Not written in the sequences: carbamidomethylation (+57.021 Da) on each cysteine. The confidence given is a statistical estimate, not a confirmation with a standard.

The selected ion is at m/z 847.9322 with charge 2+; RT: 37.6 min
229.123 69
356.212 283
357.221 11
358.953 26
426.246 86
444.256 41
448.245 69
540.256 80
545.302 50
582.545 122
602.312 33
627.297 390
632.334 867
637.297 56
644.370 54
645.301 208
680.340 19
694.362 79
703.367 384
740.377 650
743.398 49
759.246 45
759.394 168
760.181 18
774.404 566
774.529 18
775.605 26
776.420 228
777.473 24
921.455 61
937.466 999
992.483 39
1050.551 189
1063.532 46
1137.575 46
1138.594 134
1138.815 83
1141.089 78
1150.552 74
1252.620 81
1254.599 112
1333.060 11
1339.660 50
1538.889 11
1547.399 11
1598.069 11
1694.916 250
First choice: [Acetyl]-SLISDSIYAASPTTAR
Assignment confidence: 99%
Modified residues: acetylation on the N-terminus
Theoretical neutral mass: 1693.8523 Da
Precursor mass error: -1.4 ppm
Bonds covered: 10 of 15
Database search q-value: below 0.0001
Taxon: Periconia digitata
Observed mass: 1693.850 Da
Fragment matches: y(4) 448.25, y(5) 545.30, y(6) 632.33, y(7) 703.37, y(8) 774.40, y(9) 937.47, y(10) 1050.55, y(11) 1137.58, y(12) 1252.62, y(13) 1339.66, b(3) 356.21, b(6) 645.30, b(8) 921.46, b(9) 992.48, b(10) 1063.53, b(11) 1150.55, b(5)-H2O 540.26, b(6)-H2O 627.30, b(7)-H2O 740.38

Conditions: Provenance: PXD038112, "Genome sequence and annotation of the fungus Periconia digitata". The sample was obtained from Periconia digitata. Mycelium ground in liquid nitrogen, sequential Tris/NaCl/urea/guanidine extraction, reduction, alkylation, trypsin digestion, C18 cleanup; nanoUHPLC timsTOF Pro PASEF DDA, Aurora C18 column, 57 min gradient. Sample details: strain: Y3 (CNCM I-4278); material: mycelium. Proteolytic enzyme: trypsin. Acquired on timsTOF Pro.